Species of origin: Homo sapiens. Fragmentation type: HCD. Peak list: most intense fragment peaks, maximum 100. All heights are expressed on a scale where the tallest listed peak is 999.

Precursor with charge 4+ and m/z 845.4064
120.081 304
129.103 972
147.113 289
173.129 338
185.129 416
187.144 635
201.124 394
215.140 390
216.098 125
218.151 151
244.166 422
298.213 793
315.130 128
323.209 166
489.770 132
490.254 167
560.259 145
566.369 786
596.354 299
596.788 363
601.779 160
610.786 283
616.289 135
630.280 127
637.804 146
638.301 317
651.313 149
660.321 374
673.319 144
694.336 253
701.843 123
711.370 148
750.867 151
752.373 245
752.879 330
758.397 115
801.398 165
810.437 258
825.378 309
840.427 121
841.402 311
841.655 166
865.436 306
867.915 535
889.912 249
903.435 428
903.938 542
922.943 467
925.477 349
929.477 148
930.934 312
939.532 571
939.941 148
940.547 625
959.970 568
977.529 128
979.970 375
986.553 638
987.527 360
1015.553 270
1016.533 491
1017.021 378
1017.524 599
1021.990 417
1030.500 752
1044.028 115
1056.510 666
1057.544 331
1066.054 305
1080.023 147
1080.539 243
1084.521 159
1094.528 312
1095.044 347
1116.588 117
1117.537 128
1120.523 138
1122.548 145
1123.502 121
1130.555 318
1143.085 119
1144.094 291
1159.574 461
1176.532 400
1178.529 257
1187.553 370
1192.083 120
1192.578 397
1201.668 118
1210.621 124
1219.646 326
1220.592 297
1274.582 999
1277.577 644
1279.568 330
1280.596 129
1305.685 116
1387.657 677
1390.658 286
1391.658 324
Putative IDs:
- KMMVDKDGDVTVTNDGATILSMMDVDHQIAK (almost certain, 99%)
Modifications: none | Molecular formula: C140H236N38O50S4 | Monoisotopic mass: 3377.5975 Da | Precursor mass error: -0.3 ppm | Matched intensity: 36% | Backbone bonds with an ion: 19 of 30 | Taxon: Homo sapiens
Marked peaks:
129.103,y1-H2O+
147.113,y1+
201.124,y2-NH3+
218.151,y2+
490.254,b4+
560.259,b10++
596.354,y5+
601.779,b11-H2O++
610.786,b11++
637.804,y11++
651.313,b12-H2O++
660.321,b12++
694.336,y12++
701.843,b13-H2O++
711.370,y6+
750.867,y13++
801.398,y14++
810.437,y7+
825.378,b15++
865.436,y16++
922.943,y17++
925.477,y8+
930.934,b18-H2O++
939.941,b18++
979.970,y18++
1021.990,y19-NH3++
1030.500,y19++
1044.028,b20-H2O++
1056.510,y9+
1080.023,y20++
1130.555,y21++
1187.553,y10+
1274.582,y11+
1387.657,y12+